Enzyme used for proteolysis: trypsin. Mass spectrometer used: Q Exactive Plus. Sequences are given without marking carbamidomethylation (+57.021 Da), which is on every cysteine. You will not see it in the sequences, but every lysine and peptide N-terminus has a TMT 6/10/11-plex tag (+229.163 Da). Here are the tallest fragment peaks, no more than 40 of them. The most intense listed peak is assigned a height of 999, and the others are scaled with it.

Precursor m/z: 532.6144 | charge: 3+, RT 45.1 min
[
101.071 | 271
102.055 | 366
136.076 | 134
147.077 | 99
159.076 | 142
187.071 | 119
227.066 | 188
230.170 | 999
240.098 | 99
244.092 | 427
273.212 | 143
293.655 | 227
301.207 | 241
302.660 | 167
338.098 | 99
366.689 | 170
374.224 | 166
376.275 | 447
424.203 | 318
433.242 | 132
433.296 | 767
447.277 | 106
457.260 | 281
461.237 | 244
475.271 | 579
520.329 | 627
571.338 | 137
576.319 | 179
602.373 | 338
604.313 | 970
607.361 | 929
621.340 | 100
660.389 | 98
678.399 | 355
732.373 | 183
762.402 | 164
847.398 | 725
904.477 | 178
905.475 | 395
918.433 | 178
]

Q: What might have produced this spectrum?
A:
1. GSTEQDAASSGK: 0.99

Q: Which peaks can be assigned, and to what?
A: y1 at 376.28; y2 at 433.30; y3 at 520.33; y4 at 607.36; y5 at 678.40; b2 at 374.22; b3 at 475.27; b4 at 604.31; b5 at 732.37; b6 at 847.40; b7 at 918.43; y5-H2O at 660.39; b3-H2O at 457.26; a3 at 447.28; a4 at 576.32; int. AS at 159.08; int. DA at 187.07; int. QD at 244.09; Imm-Q at 101.07; Imm-E at 102.06; tag ion at 230.17

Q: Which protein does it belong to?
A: Amyloid beta precursor like protein 1 (APLP1, A0A8P0SC03), residues 668 to 679.

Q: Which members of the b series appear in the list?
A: b2, b3, b4, b5, b6 and b7.